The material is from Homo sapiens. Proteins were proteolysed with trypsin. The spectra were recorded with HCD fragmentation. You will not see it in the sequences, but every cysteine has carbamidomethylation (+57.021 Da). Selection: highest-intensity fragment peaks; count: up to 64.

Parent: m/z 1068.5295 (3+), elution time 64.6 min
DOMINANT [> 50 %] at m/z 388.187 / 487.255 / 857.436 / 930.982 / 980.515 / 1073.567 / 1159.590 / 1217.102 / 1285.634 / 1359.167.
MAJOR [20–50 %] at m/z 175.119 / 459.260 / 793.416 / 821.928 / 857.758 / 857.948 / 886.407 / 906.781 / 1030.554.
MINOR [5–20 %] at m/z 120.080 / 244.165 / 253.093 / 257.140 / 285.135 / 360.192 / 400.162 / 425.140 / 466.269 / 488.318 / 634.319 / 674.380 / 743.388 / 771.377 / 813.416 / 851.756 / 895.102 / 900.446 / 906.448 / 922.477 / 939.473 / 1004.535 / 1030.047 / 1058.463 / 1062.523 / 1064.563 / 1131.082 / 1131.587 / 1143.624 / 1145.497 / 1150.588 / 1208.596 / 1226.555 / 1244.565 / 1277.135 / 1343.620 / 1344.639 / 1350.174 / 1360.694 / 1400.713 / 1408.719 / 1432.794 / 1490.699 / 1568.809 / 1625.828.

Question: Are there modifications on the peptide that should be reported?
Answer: Yes. On the peptide: cyclisation to pyroglutamate on the N-terminus.

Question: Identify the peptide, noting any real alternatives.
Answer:
1) (-17.03)-QYLVFHDGDSVVFAGPAGNSVETRGELLSR - 0.99

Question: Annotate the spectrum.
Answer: y1 = 175.119; y4 = 488.318; y6 = 674.380; y8++ = 466.269; y15++ = 793.416; y16++ = 821.928; y18++ = 930.982; y19++ = 980.515; y20++ = 1030.047; y21++ = 1073.567; y22++ = 1131.082; y23++ = 1159.590; y24++ = 1217.102; y25++ = 1285.634; y26++ = 1359.167; y27+++ = 939.473; b3 = 388.187; b4 = 487.255; b5 = 634.319; b6 = 771.377; b7 = 886.407; b9 = 1058.463; b10 = 1145.497; b11 = 1244.565; b12 = 1343.620; b13 = 1490.699; y13-NH3 = 1400.713; y15-NH3 = 1568.809; y16-NH3 = 1625.828; y16-NH3++ = 813.416; y18-NH3++ = 922.477; y21-H2O++ = 1064.563; y23-H2O++ = 1150.588; y24-NH3++ = 1208.596; y26-H2O++ = 1350.174; b11-H2O = 1226.555; a3 = 360.192; a4 = 459.260; a6 = 743.388; prec-H2O+++ = 1062.523; HD internal = 253.093; FH-CO internal = 257.140; FH internal = 285.135; FHD internal = 400.162; HDGD internal = 425.140; imm(F) = 120.080; y20++ 13C = 1030.554; y22++ 13C = 1131.587